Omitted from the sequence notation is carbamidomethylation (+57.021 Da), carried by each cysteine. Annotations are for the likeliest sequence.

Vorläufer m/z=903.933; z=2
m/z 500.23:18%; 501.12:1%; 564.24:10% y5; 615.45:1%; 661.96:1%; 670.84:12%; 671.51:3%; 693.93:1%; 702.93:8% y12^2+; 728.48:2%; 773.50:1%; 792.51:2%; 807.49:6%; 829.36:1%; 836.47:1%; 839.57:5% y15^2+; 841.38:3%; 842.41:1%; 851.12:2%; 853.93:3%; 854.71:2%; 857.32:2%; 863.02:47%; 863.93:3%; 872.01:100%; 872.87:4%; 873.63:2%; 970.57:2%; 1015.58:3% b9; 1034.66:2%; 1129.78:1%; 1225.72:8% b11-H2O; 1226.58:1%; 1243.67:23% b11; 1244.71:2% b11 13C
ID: ESADTLRLELDGGQM[Oxidation]R
ID confidence: probable, 90%
PTMs: oxidation on M15
Explained intensity: 21%
Cleavages seen: 4 of 15
Neutral mass: 1805.851 Da
Residues the ladder does not order: S2-D4, T5-E9, L10-D11, G12-R16

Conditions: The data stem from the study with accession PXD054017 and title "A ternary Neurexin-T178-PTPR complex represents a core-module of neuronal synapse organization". The study covers Mus musculus and Rattus norvegicus. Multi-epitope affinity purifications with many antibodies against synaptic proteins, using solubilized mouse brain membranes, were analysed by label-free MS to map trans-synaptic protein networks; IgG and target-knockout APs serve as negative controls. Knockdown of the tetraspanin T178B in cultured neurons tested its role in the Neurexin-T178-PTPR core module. Sample conditions: material: brain membrane fraction; treatment: affinity purification with anti-NRX1-3; method: Orbitrap Elite, CID top10. The enzyme used for digestion was trypsin. Fragmentation method: CID. The fragment scans are low resolution (about ±0.5 m/z).